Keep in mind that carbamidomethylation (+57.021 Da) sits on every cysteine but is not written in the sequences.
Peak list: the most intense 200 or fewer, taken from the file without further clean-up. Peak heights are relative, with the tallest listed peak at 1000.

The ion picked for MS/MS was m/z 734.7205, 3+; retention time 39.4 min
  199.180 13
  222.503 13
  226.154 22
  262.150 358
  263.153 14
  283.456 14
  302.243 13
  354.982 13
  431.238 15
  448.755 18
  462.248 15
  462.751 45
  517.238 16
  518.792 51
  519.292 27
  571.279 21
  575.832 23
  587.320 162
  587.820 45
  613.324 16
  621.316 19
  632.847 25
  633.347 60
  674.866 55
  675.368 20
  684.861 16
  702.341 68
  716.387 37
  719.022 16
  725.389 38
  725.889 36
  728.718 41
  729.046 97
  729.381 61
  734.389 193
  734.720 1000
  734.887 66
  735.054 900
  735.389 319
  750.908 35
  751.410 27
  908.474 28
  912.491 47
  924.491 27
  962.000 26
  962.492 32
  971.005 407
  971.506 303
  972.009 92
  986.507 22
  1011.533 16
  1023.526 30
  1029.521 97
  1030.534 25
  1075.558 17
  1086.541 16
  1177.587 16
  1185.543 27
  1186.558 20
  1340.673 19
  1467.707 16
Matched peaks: 262.150 -> y2 +SR, 750.908 -> y14^2, 908.474 -> y17^2 +SID, 1023.526 -> y19^2 +TE, 587.320 -> b5, 702.341 -> b6 +D, 1029.521 -> b9 +VLD, 1086.541 -> b10 +G, 971.005 -> b18^2, 986.507 -> y9-NH3, 962.000 -> b18-H2O^2, 728.718 -> prec-H2O^3, 729.046 -> prec-NH3^3, 734.720 -> prec^3, 263.153 -> y2 13C, 729.381 -> prec-NH3^3 13C, 735.054 -> prec^3 13C, 735.389 -> prec^3 13C2, 751.410 -> y14^2 13C, 971.506 -> b18^2 13C, 972.009 -> b18^2 13C2
Possible peptides:
* RTESIDVLDGLGSNIRVDSR: fairly confident, 90%
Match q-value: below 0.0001
Source protein: NADH-ubiquinone oxidoreductase 78 kDa subunit, mitochondrial (CTHT_0005960, G0RYA1)
Measured neutral mass: 2201.140 Da
Order not fixed by the main ion series: T2-E3, S4-I5, V7-D9, L11-D18, S19-R20

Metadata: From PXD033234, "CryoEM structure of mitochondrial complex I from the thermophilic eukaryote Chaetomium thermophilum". Organism of origin: Thermochaetoides thermophila. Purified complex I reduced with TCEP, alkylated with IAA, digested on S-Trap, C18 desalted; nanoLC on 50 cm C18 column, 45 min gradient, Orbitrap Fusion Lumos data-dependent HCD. The sample: material: purified mitochondrial complex I. Enzyme used for proteolysis: trypsin. Measured on Orbitrap Fusion Lumos (HCD).